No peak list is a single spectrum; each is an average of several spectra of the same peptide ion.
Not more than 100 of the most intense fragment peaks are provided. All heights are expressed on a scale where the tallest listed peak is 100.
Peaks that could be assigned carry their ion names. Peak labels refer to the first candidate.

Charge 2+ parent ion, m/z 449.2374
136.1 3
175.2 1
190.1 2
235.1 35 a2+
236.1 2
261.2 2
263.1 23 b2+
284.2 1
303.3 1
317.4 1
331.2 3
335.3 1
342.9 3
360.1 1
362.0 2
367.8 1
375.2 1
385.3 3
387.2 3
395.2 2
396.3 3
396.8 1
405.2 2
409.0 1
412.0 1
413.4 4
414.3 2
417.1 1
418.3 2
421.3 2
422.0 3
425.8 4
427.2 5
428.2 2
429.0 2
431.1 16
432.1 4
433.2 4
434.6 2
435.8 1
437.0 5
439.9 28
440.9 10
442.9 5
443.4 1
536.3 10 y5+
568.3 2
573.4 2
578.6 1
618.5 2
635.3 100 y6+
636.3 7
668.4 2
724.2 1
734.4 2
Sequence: YVVNSTSK - 0.98
Modifications: none
Monoisotopic mass: 896.4603 Da
Share of listed intensity explained: 51%
Bond coverage: 2 of 7
Species: Schizosaccharomyces pombe
Residues whose order the peaks leave open: Y1-V2, N4-K8

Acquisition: The sample was obtained from Schizosaccharomyces pombe. Fragment ions were generated by CID. The fragment scans are low resolution (about ±0.5 m/z).